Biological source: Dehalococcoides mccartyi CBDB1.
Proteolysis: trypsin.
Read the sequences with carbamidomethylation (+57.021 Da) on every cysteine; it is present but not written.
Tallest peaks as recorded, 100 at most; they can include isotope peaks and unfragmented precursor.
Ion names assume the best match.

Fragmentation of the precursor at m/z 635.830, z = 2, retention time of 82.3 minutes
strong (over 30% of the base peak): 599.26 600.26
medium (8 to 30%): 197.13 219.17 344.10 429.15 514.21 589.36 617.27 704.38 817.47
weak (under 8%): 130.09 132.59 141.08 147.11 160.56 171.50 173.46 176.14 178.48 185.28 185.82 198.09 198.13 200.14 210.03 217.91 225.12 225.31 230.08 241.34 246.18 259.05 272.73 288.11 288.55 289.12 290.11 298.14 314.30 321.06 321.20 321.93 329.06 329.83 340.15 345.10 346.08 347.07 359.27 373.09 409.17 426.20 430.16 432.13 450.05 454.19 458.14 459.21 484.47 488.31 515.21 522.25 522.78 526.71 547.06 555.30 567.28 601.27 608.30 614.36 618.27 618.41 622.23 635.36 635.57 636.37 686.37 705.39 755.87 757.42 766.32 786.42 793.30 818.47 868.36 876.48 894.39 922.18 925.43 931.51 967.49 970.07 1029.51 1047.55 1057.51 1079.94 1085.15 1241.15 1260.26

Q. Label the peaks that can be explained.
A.
* 130.09 = y1-17
* 147.11 = y1
* 197.13 = a2
* 198.13 = a2 isotope
* 225.12 = b2
* 246.18 = y2
* 340.15 = b3
* 359.27 = y3
* 426.20 = a4
* 454.19 = b4
* 459.21 = internal LDTE
* 488.31 = y4
* 567.28 = b5
* 589.36 = y5
* 686.37 = y6-18
* 704.38 = y6
* 705.39 = y6 isotope
* 766.32 = b7-17
* 817.47 = y7
* 818.47 = y7 isotope
* 894.39 = b8-18
* 931.51 = y8
* 1029.51 = y9-17

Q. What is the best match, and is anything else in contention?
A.
1. [Gln->pyro-Glu]-QIDNLDTELVK - very high

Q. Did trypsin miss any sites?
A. Zero.